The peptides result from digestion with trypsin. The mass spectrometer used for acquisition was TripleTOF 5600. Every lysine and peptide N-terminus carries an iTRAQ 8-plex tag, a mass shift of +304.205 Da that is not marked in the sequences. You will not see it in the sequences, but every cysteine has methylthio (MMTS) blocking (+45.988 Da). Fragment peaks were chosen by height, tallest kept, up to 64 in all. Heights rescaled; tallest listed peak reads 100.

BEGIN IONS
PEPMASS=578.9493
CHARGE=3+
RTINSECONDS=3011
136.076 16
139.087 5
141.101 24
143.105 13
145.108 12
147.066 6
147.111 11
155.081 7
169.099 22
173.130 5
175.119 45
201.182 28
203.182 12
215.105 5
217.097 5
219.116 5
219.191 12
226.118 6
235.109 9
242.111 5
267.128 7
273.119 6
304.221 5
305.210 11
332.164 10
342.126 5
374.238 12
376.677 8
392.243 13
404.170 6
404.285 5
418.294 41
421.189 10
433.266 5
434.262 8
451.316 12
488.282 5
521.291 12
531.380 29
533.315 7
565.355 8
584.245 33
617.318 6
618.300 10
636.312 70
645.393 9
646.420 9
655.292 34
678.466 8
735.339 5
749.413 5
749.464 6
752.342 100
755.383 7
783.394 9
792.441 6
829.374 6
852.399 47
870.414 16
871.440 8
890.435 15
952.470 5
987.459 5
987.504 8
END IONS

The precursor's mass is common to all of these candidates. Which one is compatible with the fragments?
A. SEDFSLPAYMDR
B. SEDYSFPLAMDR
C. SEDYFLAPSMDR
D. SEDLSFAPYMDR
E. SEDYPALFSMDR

Answer A: SEDFSLPAYMDR. Tally of matched b and y ions: 12 for A, 5 for B, 5 for C, 9 for D and 6 for E.

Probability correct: 99%
Annotation:
* 136.076 = Imm-Y
* 141.101 = internal-PA-CO
* 169.099 = internal-PA
* 175.119 = y1
* 217.097 = internal-FS-H2O
* 235.109 = internal-FS
* 273.119 = y2-NH3
* 332.164 = internal-PAY
* 376.677 = y6²⁺
* 392.243 = b1
* 421.189 = y3
* 521.291 = b2
* 584.245 = y4
* 618.300 = b3-H2O
* 636.312 = b3
* 655.292 = y5
* 752.342 = y6
* 783.394 = b4
* 852.399 = b5-H2O
* 870.414 = b5
* 952.470 = y8